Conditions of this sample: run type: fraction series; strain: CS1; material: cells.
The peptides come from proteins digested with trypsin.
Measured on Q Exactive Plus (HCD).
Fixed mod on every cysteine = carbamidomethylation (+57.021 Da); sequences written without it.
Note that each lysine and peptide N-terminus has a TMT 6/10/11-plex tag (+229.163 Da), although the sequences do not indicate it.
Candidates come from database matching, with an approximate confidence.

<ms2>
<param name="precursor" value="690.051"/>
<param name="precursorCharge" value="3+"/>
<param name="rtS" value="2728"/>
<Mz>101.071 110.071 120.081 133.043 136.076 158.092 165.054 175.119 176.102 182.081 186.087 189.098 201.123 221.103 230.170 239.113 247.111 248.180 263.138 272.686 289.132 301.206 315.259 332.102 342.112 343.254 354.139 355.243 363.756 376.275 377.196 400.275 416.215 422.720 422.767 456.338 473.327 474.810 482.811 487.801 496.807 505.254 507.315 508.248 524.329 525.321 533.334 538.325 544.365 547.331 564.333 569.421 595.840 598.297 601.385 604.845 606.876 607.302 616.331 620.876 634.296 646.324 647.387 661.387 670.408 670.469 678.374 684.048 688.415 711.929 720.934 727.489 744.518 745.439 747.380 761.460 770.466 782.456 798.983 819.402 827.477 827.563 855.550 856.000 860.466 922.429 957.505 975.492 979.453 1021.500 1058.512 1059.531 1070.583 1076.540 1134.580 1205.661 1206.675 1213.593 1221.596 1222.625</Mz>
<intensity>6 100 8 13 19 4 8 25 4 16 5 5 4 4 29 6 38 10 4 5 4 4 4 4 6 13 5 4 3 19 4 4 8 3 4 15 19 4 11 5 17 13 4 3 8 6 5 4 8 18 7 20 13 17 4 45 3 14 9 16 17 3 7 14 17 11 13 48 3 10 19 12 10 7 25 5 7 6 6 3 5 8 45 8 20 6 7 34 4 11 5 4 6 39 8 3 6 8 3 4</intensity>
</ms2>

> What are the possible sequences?
1. LILTGQHTDILEQAMR (prob. 99%)

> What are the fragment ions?
110.071 is H immonium | 684.048 is precursor-H2O+++ | 604.845 is b9++ | 855.550 is b6+ | 1076.540 is y9+ | 975.492 is y8+ | 230.170 is intact tag | 175.119 is y1+ | 747.380 is y6+ | 860.466 is y7+ | 569.421 is b3+ | 547.331 is b8++ | 634.296 is y5+ | 496.807 is b7++ | 598.297 is y10-H2O++ | 456.338 is b2+ | 661.387 is b10++ | 607.302 is y10++ | 343.254 is b1+ | 505.254 is y4+ | 595.840 is b9-H2O++ | 727.489 is b5+ | 670.469 is b4+ | 1213.593 is y10+ | 101.071 is Q immonium | 239.113 is internal HT | 782.456 is b12++ | 186.087 is internal GQ | 354.139 is internal HTD | 487.801 is b7-H2O++ | 158.092 is y1-NH3+ | 538.325 is b8-H2O++ | 377.196 is y3+ | 315.259 is a1+ | 221.103 is internal HT-H2O | 289.132 is y2-NH3+

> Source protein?
UDP-N-acetylglucosamine 2-epimerase (non-hydrolyzing) (DQK91_05400, A0A6P1ZKM9), residues 34 to 49.